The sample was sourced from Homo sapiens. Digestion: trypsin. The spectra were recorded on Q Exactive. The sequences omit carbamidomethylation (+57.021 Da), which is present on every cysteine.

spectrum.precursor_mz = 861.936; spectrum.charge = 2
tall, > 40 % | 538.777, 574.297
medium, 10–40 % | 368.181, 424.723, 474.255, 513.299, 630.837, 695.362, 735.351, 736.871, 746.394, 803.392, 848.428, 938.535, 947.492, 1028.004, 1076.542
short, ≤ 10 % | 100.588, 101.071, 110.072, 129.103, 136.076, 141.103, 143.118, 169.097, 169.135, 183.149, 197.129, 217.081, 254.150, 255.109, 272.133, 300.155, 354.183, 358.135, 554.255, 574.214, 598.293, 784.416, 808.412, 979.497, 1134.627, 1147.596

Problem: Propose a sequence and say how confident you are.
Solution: DRPSAAHIVEALETDV (near certain, 99%)

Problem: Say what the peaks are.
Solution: {"574.297": "b11++", "538.777": "b10++", "424.723": "b8++", "695.362": "b13++", "474.255": "b9++", "630.837": "b12++", "735.351": "b7", "1076.542": "b10", "848.428": "b8", "947.492": "b9", "736.871": "b14-H2O++", "803.392": "b15++", "598.293": "b6", "300.155": "int(VEA)", "110.072": "imm H", "1147.596": "b11", "217.081": "int(TD)", "272.133": "b2", "255.109": "b2-NH3"}

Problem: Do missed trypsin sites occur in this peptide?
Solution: There are none.

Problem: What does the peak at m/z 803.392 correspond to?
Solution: The peak at m/z 803.392 is b15++: the first 15 residues (DRPSAAHIVEALETD), charge 2+.

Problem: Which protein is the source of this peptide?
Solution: Lymphokine-activated killer T-cell-originated protein kinase (PBK, Q96KB5), residues 307 to 322.

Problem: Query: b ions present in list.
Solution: b2, b6, b7, b8, b9, b10, b11, b12, b13 and b15.